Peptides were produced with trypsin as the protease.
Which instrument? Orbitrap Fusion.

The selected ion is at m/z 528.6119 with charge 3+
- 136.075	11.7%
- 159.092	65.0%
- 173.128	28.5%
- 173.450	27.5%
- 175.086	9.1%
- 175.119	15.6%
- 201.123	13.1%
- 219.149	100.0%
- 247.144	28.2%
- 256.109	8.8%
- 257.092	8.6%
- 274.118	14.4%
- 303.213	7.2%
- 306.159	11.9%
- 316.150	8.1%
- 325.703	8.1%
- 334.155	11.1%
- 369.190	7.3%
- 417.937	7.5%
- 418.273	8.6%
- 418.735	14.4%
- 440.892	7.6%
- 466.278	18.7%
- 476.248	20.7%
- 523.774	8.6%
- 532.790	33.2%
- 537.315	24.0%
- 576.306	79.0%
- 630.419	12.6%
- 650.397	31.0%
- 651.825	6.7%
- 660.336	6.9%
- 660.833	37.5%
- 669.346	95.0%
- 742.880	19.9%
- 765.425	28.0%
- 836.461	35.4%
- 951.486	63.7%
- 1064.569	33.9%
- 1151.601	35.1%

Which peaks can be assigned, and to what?
a2 219.15 | y11 2+ 669.35 | y10 2+ 576.31 | W immonium 159.09 | y8 951.49 | y11-NH3 2+ 660.83 | y7 836.46 | y10 1151.60 | y9 1064.57 | y9 2+ 532.79 | y5 650.40 | int. SL-CO 173.13 | b2 247.14 | y6 765.43 | y4 537.32 | y8 2+ 476.25 | y12 2+ 742.88 | y3 466.28 | y1 175.12 | int. WS 274.12 | y7 2+ 418.74 | int. SL 201.12 | int. FW-CO 306.16 | Y immonium 136.08 | int. FW 334.16 | int. WS-H2O 256.11 | int. SLD 316.15 | y5 2+ 325.70 | y2 303.21 | y11-H2O 2+ 660.34

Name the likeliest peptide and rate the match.
VFWSLDADLAYKR (very high)

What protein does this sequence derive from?
V-type ATP synthase alpha chain (atpA, A0AA41K8W6, Enterocloster citroniae), residues 412 to 424 (shared; other genes: 1).